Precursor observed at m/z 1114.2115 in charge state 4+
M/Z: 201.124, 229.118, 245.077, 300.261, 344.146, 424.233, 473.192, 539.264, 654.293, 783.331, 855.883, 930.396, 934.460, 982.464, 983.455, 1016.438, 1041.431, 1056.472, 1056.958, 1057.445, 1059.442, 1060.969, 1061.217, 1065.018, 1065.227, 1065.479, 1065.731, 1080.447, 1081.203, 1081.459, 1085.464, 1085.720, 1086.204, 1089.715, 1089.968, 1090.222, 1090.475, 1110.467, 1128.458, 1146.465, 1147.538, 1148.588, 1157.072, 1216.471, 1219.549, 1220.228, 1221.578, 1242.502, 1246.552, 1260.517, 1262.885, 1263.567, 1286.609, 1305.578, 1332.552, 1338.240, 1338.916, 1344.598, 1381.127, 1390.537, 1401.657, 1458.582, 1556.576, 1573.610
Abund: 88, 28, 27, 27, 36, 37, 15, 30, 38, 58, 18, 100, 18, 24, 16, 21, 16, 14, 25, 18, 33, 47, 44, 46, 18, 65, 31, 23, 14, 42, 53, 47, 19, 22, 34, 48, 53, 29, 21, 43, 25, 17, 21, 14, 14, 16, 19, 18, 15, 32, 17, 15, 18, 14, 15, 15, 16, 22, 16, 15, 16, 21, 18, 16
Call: DLDEEGS[+79.9663]EK[+4.0251]ELHENVLDK[+4.0251]ELEENDS[+79.9663]ENSEFEDDGSEK[+4.0251] 95%
Mods: phosphorylation on S7, a SILAC label on K9, a SILAC label on K18, phosphorylation on S25 and a SILAC label on K37
Theoretical neutral mass: 4452.8080 Da
Protein's organism: Homo sapiens
Order not fixed by the main ion series: D1-L2, E5-E10, L11-D24, S25-E26, G34-K37
Annotated peaks: 201.12 -> a_2, 229.12 -> b_2, 245.08 -> internal-DE, 344.15 -> b_3, 424.23 -> y_4, 473.19 -> b_4, 539.26 -> y_5, 654.29 -> y_6, 783.33 -> y_7, 855.88 -> b_15-H3PO4++, 930.40 -> y_8, 1041.43 -> y_9-H2O, 1059.44 -> y_9, 1089.72 -> p-H3PO4++++, 1089.97 -> p-H3PO4++++ isotope, 1090.22 -> p-H3PO4++++ 2nd isotope, 1090.48 -> p-H3PO4++++ 3rd isotope, 1128.46 -> y_10-H2O, 1146.47 -> y_10, 1157.07 -> b_20-H3PO4++, 1216.47 -> b_10, 1221.58 -> b_21-H3PO4++, 1242.50 -> y_11-H2O, 1260.52 -> y_11, 1381.13 -> y_24-H3PO4++, 1458.58 -> y_13-H3PO4, 1556.58 -> y_13, 1573.61 -> y_14-H3PO4

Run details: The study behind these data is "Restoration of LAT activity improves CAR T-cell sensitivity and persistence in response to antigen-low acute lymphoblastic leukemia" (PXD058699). This one is from Homo sapiens. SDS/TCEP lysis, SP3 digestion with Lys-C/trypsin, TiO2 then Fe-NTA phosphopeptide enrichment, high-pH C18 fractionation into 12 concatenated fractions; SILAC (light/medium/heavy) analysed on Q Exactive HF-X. Sample conditions: strain: Jurkat (CD22BBz CAR clone) co-incubated with NALM6; material: cells; time: 15 min co-incubation; extract: phosphopeptides (TiO2 and Fe-NTA enrichment); fraction: high pH fraction 5. Digest: trypsin. Tandem mass spectra were obtained on Q Exactive HF-X by means of HCD fragmentation.